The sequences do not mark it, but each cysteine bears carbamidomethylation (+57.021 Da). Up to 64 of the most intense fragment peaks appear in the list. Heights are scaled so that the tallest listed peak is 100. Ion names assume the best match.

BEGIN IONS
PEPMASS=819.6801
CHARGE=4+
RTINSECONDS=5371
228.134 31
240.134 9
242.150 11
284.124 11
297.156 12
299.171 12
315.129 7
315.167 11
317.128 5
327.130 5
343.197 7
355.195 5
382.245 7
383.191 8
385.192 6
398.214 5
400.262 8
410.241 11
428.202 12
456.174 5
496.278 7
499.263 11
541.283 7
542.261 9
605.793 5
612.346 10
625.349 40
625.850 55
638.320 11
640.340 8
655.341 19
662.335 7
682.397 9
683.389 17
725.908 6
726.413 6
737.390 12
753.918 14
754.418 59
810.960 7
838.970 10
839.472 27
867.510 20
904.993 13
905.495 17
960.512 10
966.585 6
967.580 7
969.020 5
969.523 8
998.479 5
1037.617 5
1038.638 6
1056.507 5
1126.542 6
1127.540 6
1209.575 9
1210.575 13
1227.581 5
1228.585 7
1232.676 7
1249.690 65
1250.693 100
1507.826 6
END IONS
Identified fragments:
228.134,b2
242.150,int LQ
284.124,int PDA
299.171,b3
315.129,int AEN
315.167,int GIGS
317.128,int QMG
343.197,int TLQ
355.195,int GSIP
383.191,int PDAV
398.214,y3
496.278,int PDAVL
499.263,y4
542.261,b5
612.346,y5
625.349,y12++
625.850,y12++ M+1
638.320,b6-NH3
655.341,b6
683.389,y6
737.390,b7-NH3
753.918,y15++
838.970,y17++
867.510,y8
998.479,b9
1037.617,y10
1126.542,b11
1127.540,b11 M+1
1209.575,b12-H2O
1210.575,b12-H2O M+1
1227.581,b12
1228.585,b12 M+1
1249.690,y12
1250.693,y12 M+1
First choice: NIAENLVEDGATLQMGIGSIPDAVLAALTNHK
Reliability: 0.99
Modifications: none
Calculated monoisotopic mass: 3274.6867 Da
Precursor mass error: +1.4 ppm
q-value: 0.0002
Taxon: Psylliodes chrysocephalus

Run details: organism=Psylliodes chrysocephalus. Sample details: material: whole body, adult females (pool of 4). Enzyme used for proteolysis: trypsin. For these measurements the instrument was Q Exactive and fragmentation was done by HCD.